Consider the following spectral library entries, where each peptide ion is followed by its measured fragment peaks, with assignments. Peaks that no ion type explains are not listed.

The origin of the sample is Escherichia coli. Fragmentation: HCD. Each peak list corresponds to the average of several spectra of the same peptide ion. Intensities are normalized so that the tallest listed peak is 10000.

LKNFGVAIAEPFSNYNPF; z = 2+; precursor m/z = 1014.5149
212.104 <632> internal-NP
228.135 <443> internal-GVA
242.187 <429> b2
245.130 <1155> y2-H2O
263.140 <10000> y2
319.140 <356> internal-NFG
332.162 <850> internal-PFS
359.172 <432> y3-H2O
360.156 <444> y3-NH3
374.172 <2325> internal-EPF
377.183 <960> y3
418.210 <727> internal-NFGV
446.205 <547> internal-PFSN
609.269 <839> internal-PFSNY
659.391 <859> b6
730.429 <994> b7
843.514 <1196> b8
914.552 <714> b9
985.440 <971> y8
1025.570 <683> b10-H2O
1043.593 <2010> b10
1287.708 <363> b12
1651.850 <360> b15
1765.898 <1063> b16
ID confidence: 0.99